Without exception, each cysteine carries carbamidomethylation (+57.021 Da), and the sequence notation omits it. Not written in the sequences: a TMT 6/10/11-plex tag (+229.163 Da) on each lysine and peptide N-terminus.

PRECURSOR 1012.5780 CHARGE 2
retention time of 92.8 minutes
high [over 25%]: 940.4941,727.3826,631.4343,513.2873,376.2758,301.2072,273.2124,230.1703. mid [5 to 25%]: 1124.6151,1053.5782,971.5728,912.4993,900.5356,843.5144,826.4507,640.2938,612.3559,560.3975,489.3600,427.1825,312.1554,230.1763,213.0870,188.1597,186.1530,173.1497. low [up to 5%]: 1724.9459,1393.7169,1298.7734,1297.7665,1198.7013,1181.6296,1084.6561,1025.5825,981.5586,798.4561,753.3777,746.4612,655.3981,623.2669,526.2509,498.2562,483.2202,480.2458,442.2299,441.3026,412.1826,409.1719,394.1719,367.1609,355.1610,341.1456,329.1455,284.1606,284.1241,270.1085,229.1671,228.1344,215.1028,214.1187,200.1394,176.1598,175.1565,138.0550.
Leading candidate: APDVDVNIAGPDAALK (very high)
Modified residues: only the fixed ones | Formula: C84[13C]8H152N20[15N]2O28 | Monoisotopic mass: 2023.1356 Da | Mass error: +2.9 ppm | Backbone bonds with an ion: 14 of 15 | Source protein: Neuroblast differentiation-associated protein AHNAK (AHNAK, Q09666) | Taxon: Homo sapiens | Neutral mass: 2023.141 Da
Annotation: 376.2758 -> y1; 489.3600 -> y2; 560.3975 -> y3; 631.4343 -> y4; 746.4612 -> y5; 843.5144 -> y6; 900.5356 -> y7; 971.5728 -> y8; 1084.6561 -> y9; 1198.7013 -> y10; 1297.7665 -> y11; 301.2072 -> b1; 513.2873 -> b3; 612.3559 -> b4; 727.3826 -> b5; 826.4507 -> b6; 940.4941 -> b7; 1053.5782 -> b8; 1124.6151 -> b9; 1181.6296 -> b10; 1393.7169 -> b12; 273.2124 -> a1; 798.4561 -> a6; 912.4993 -> a7; 1025.5825 -> a8; 200.1394 -> int. NI-28; 213.0870 -> int. PD; 214.1187 -> int. VN; 215.1028 -> int. DV; 228.1344 -> int. NI; 270.1085 -> int. GPD; 284.1241 -> int. PDA; 312.1554 -> int. PDV; 329.1455 -> int. DVN; 341.1456 -> int. AGPD; 355.1610 -> int. PDAA; 427.1825 -> int. PDVD; 442.2299 -> int. DVNI; 526.2509 -> int. PDVDV; 640.2938 -> int. PDVDVN; 230.1703 -> whole tag; 1298.7734 -> y11 iso1

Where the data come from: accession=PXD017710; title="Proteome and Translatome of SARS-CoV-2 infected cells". This sample is of Homo sapiens origin. Sample conditions: run type: fraction series; material: cells; fraction: 3. Enzyme: trypsin. Note that the data were acquired on Q Exactive HF with HCD fragmentation.